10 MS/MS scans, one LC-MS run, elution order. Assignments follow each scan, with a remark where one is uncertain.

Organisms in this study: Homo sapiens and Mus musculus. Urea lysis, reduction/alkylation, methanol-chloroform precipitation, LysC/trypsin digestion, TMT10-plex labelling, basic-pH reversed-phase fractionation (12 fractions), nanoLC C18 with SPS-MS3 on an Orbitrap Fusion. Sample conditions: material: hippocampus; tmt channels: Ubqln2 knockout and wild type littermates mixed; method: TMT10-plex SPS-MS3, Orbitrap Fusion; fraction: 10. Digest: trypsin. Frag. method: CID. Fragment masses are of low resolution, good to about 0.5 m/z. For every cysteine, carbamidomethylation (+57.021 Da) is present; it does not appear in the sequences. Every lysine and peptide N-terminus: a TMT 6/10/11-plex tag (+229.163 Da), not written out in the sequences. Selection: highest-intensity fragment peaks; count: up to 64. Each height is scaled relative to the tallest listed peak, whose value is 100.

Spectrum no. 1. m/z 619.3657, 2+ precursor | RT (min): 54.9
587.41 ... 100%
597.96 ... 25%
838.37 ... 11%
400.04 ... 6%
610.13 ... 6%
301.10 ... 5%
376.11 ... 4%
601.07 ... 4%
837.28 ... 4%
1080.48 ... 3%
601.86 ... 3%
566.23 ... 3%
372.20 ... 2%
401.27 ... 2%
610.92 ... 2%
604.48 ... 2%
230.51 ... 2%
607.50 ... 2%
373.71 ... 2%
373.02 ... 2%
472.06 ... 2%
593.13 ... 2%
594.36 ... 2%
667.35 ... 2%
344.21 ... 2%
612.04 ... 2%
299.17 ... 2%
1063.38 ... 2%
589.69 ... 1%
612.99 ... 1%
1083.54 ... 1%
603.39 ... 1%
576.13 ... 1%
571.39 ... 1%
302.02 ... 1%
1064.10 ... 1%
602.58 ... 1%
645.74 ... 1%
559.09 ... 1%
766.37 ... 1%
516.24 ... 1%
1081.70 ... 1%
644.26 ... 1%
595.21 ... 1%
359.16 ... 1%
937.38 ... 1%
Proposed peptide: no peptide assigned

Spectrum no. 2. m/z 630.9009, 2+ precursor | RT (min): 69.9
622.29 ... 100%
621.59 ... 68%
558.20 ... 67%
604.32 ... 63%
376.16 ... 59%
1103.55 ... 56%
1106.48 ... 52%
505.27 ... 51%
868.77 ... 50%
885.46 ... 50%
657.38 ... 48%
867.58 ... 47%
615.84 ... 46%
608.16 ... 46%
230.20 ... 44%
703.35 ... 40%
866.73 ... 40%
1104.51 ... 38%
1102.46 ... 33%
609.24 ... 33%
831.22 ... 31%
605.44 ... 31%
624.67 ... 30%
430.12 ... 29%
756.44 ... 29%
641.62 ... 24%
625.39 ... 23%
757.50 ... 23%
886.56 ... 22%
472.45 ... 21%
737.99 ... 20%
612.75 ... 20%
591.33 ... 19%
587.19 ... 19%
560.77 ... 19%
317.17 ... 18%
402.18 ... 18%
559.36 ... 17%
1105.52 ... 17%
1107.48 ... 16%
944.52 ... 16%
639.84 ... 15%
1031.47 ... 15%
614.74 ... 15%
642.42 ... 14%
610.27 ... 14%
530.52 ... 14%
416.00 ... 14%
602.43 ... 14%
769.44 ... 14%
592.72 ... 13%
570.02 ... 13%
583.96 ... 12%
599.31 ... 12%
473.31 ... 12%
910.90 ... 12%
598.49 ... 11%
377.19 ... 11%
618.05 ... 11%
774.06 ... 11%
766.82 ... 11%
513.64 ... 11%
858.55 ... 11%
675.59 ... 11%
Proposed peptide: SLQVLDK - 55%
Annotated peaks: 317.17 (b1); 376.16 (y1); 377.19 (y1 isotope); 402.18 (a2); 430.12 (b2); 558.20 (b3); 559.36 (b3 isotope); 604.32 (y3); 605.44 (y3 isotope); 621.59 (precursor-H2O²⁺); 657.38 (b4); 703.35 (y4); 831.22 (y5); 885.46 (b6); 886.56 (b6 isotope); 944.52 (y6)

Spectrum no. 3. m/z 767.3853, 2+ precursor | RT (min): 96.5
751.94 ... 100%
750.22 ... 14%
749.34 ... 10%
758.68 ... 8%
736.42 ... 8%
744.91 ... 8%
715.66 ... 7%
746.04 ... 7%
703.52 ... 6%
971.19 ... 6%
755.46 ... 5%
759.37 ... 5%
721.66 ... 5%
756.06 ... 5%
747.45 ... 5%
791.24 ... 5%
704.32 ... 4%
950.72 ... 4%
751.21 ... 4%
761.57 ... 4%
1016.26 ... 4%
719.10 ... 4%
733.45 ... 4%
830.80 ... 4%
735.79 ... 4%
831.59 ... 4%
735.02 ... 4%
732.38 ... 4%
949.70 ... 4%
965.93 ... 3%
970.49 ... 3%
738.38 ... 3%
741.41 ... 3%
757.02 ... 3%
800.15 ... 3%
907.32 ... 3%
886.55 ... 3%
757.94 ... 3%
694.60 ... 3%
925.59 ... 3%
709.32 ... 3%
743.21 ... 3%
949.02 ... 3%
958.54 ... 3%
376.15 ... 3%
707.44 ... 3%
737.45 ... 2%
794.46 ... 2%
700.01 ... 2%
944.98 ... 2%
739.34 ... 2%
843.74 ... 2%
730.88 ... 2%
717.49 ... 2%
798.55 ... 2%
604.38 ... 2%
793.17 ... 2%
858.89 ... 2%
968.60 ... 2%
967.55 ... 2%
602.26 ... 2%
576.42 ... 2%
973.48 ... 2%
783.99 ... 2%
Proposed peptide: no reliable match

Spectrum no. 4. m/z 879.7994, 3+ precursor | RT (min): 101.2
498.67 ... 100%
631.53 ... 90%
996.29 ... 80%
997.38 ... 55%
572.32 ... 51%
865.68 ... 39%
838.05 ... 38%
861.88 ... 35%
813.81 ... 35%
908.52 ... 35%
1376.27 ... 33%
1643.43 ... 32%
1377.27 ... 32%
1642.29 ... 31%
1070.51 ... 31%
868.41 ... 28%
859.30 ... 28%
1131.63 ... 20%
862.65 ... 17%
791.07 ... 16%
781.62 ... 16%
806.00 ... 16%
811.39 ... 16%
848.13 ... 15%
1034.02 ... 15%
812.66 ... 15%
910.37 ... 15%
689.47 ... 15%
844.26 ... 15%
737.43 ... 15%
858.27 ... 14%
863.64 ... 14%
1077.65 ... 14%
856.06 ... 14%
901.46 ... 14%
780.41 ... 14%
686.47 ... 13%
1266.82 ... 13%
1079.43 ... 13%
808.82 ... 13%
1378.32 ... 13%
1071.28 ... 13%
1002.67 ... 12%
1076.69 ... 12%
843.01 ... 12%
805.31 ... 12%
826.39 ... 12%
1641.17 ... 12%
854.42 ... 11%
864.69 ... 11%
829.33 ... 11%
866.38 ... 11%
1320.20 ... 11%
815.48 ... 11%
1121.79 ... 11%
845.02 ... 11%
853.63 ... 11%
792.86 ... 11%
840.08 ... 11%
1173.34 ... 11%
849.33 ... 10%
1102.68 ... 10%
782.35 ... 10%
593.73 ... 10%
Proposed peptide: not identified

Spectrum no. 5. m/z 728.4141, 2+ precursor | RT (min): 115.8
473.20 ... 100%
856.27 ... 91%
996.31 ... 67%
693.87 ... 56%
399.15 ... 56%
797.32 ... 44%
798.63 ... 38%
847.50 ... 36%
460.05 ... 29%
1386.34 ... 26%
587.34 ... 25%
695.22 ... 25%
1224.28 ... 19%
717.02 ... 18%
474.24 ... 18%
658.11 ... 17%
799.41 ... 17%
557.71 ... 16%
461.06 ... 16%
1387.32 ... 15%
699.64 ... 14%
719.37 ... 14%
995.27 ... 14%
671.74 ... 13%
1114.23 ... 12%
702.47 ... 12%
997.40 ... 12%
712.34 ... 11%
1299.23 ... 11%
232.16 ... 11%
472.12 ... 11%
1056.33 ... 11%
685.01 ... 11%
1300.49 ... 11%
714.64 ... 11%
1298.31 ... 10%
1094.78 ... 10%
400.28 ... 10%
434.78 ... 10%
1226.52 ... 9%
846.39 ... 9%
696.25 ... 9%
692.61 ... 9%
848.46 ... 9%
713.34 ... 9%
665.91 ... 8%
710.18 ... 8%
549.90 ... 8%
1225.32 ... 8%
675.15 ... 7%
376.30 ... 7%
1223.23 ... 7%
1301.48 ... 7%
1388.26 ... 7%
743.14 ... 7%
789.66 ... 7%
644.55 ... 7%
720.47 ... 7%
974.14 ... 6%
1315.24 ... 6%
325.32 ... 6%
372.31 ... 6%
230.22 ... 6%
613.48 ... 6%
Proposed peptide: no peptide assigned

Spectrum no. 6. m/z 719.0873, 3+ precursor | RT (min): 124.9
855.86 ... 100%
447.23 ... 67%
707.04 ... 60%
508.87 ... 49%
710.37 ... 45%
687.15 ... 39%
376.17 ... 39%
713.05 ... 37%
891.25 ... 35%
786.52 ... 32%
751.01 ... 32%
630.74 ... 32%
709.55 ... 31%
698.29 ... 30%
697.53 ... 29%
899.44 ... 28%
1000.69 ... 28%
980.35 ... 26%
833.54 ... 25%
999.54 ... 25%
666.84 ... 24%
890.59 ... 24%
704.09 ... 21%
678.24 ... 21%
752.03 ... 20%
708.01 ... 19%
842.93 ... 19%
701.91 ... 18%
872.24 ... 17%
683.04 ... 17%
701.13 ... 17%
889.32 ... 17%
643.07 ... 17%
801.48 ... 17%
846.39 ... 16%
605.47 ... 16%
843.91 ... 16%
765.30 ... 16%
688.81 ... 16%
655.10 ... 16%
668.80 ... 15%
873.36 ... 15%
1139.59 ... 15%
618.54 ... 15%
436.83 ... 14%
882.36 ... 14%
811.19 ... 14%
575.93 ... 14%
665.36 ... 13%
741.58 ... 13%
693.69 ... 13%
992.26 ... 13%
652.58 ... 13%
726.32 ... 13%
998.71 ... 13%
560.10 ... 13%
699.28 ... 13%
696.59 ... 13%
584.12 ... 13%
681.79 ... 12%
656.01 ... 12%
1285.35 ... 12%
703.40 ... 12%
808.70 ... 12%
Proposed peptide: none found

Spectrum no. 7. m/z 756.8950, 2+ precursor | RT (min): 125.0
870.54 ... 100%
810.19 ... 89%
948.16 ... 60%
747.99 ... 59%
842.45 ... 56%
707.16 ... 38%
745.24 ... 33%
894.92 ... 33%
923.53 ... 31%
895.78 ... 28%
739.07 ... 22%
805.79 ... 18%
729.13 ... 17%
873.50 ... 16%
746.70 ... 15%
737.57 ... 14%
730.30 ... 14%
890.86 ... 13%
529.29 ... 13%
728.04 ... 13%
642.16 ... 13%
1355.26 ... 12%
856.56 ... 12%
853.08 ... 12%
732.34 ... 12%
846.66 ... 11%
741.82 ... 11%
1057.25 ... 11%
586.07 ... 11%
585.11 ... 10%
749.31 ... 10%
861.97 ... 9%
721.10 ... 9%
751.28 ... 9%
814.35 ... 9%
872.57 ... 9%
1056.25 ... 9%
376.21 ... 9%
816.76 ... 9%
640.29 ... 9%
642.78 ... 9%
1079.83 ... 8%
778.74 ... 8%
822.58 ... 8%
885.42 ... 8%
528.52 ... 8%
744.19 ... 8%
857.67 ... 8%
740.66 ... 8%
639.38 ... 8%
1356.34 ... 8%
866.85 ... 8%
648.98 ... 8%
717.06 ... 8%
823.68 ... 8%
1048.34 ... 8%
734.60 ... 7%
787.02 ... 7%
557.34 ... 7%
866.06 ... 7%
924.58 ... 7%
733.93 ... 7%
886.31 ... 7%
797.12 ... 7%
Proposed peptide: none found

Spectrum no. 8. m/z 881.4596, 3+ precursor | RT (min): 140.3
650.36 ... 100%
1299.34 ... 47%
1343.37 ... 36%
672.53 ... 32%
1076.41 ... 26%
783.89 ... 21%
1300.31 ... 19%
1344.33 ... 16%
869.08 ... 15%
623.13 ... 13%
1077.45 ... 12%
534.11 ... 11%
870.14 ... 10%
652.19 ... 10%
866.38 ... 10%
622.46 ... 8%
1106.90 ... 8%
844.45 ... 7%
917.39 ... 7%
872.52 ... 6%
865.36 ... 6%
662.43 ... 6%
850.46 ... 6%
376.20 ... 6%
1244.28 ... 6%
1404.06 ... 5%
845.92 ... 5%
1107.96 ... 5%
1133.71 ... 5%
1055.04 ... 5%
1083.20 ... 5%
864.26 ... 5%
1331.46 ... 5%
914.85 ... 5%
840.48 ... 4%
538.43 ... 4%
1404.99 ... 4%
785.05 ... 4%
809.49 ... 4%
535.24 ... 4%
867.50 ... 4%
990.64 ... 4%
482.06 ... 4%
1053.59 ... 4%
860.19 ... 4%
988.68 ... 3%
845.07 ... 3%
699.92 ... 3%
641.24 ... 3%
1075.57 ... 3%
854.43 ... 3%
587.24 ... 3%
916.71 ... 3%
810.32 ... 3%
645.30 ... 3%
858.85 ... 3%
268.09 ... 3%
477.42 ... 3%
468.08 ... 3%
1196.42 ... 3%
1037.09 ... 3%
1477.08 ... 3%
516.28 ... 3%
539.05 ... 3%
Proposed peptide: ESGTDFPIPAVPPGTDPETEK - 85%
Modified residues: only the fixed ones
Order taken from the database: E1-F6, P9-A10, P12-E20
Annotated peaks: 376.20 (y1); 623.13 (b10²⁺); 650.36 (y10²⁺); 672.53 (b11²⁺); 699.92 (y11²⁺); 783.89 (y13²⁺); 840.48 (y14²⁺); 866.38 (b6); 867.50 (b6 isotope); 1076.41 (b8); 1077.45 (b8 isotope); 1299.34 (y10); 1300.31 (y10 isotope); 1343.37 (b11); 1344.33 (b11 isotope)

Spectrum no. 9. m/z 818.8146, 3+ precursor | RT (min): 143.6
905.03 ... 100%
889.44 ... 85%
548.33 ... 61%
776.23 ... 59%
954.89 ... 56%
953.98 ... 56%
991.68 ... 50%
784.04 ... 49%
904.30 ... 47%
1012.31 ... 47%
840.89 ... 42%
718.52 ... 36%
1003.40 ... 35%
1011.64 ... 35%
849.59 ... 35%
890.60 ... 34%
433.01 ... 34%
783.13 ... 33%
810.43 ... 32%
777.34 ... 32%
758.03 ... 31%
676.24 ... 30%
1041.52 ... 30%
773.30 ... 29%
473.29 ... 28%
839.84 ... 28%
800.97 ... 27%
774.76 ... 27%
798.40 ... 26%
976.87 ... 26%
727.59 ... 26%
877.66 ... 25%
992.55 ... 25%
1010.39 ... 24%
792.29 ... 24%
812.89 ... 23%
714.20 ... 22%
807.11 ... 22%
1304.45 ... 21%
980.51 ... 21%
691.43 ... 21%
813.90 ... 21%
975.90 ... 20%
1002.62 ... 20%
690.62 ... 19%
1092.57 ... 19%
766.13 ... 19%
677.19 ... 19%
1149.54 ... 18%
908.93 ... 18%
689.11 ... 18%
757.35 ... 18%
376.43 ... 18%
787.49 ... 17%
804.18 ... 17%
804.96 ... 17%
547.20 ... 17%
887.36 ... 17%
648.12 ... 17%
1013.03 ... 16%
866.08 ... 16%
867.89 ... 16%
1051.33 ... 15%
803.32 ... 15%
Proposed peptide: no reliable match

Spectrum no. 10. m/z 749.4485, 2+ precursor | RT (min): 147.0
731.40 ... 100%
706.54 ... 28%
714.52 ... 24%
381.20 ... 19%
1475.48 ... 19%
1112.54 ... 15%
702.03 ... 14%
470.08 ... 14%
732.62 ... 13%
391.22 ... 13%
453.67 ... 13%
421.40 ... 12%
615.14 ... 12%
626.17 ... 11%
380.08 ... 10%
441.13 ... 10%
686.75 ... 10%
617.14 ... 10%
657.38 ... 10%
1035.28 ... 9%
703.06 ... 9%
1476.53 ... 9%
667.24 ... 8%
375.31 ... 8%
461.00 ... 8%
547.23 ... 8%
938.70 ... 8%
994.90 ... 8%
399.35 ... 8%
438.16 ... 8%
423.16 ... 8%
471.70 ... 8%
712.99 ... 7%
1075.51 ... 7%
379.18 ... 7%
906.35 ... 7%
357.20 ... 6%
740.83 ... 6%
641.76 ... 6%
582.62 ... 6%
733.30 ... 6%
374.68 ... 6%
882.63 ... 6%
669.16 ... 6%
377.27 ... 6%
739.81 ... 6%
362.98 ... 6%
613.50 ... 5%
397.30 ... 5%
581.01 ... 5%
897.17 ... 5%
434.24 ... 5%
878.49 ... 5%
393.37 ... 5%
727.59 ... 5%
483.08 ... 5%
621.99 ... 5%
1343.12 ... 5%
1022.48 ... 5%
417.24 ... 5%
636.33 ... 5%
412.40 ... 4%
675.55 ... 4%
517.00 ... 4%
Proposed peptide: no confident match